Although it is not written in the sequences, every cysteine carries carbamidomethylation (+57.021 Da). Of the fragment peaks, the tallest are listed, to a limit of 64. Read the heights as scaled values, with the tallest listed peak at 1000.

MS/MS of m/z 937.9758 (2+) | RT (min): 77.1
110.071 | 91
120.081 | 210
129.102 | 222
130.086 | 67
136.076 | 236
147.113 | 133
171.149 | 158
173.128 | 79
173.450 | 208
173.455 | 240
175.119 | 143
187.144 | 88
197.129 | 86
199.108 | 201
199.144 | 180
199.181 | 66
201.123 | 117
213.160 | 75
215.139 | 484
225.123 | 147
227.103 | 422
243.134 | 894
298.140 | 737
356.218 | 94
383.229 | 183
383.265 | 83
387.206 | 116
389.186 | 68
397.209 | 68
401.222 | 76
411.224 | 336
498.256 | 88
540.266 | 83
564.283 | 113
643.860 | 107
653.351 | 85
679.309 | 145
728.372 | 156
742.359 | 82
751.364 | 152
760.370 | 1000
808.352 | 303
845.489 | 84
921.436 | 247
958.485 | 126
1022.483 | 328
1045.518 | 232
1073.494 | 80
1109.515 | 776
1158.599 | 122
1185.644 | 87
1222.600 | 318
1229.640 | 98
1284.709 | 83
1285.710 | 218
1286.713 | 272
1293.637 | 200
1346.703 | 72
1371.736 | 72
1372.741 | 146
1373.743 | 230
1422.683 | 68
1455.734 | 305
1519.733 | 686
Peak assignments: 175.119 = y1, 564.283 = y4, 679.309 = y5, 808.352 = y6, 921.436 = y7, 1022.483 = y8, 1109.515 = y9, 1222.600 = y10, 1293.637 = y11, 1422.683 = y12, 1519.733 = y13, 760.370 = y13 2+, 243.134 = b2, 356.218 = b3, 653.351 = b6, 958.485 = y8-CH4SO, 1045.518 = y9-CH4SO, 1158.599 = y10-CH4SO, 1229.640 = y11-CH4SO, 1455.734 = y13-CH4SO, 728.372 = y13-CH4SO 2+, 751.364 = y13-H2O 2+, 225.123 = b2-H2O, 215.139 = a2, 173.128 = int(LS-CO), 199.108 = int(PE-CO), 201.123 = int(LS), 227.103 = int(PE), 298.140 = int(PEA), 411.224 = int(IPEA), 498.256 = int(PEALS)
Best hit: ELIPEALSTLEDEM(ox)LR - 0.99
Chemical formula: C80H135N19O30S | Monoisotopic mass: 1873.9343 Da | Precursor mass error: +1.5 ppm | Intensity explained: 68% | Backbone bonds with an ion: 12 of 15 | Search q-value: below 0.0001 | Protein: Ribosome-binding factor A (rbfA, A0AA86DYP6) | Location: 17-32 | Taxon: Sulfurospirillum multivorans | Precursor neutral mass: 1873.937 Da | Stretches of unproven order: E1-L2, E13-L15

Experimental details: The study covers Sulfurospirillum multivorans and Sulfurospirillum cavolei NBRC 109482. Conditions of this sample: material: cells; extract: crude extract, short SDS gel cleanup. enzyme=trypsin. Instrument: Orbitrap Fusion (fragmentation by HCD).